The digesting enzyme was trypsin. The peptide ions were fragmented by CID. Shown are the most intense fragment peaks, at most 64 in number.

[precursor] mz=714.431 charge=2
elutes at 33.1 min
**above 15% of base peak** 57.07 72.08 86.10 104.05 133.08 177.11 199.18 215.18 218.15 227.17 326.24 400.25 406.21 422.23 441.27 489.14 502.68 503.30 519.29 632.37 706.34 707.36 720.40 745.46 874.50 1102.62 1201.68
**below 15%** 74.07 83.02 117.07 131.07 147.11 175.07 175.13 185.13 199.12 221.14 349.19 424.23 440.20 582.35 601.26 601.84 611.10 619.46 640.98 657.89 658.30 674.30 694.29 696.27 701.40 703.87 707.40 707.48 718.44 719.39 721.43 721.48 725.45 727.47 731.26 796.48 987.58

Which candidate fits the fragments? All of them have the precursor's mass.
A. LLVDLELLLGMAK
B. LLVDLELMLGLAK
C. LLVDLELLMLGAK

A = LLVDLELLLGMAK. Match counts for b and y ions: 16 for A, 13 for B and 14 for C.

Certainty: confident
Peak identities:
86.10  Imm-L/I
227.17  b2
199.18  a2
72.08  Imm-V
745.46  y7
1201.68  y11
406.21  y4
326.24  b3
519.29  y5
632.37  y6
441.27  b4
874.50  y8
218.15  y2
1102.62  y10
104.05  Imm-M
796.48  b7
657.89  y12^2+
987.58  y9
147.11  y1
349.19  y3